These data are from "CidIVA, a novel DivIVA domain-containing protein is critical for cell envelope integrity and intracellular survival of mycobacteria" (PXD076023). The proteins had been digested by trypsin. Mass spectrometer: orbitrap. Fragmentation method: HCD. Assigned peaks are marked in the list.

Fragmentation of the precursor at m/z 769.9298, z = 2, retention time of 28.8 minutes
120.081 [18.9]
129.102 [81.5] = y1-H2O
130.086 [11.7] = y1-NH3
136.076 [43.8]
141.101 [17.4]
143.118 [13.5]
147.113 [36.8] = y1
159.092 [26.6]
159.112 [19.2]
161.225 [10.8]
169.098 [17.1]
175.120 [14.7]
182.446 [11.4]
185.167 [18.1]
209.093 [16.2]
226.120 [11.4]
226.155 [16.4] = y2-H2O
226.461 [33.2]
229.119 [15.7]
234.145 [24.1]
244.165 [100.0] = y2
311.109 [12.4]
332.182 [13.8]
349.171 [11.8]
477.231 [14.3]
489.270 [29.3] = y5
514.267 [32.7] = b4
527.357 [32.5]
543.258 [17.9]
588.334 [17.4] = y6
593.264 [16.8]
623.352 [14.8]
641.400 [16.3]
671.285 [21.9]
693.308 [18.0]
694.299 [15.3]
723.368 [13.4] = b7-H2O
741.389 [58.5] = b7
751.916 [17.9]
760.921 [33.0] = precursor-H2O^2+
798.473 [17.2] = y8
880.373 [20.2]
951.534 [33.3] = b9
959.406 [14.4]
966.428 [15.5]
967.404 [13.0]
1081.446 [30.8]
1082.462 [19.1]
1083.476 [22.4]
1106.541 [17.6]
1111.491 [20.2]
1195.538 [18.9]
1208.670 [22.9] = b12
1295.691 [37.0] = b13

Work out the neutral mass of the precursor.
(m/z − 1.00728) × 2 = 1537.845 Da.

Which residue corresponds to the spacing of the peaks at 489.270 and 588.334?
Subtraction gives 99.064, which matches the residue mass of valine (V) (99.068).

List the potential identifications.
1. RLEDAGVPIVGTSPK (99%)

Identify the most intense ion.
Identity of m/z 244.165: y2 - the last 2 residues (PK), charge 1+.

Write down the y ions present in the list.
y1, y2, y5, y6 and y8.

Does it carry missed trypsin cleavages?
Yes, 1; the enzyme did not cut after R1.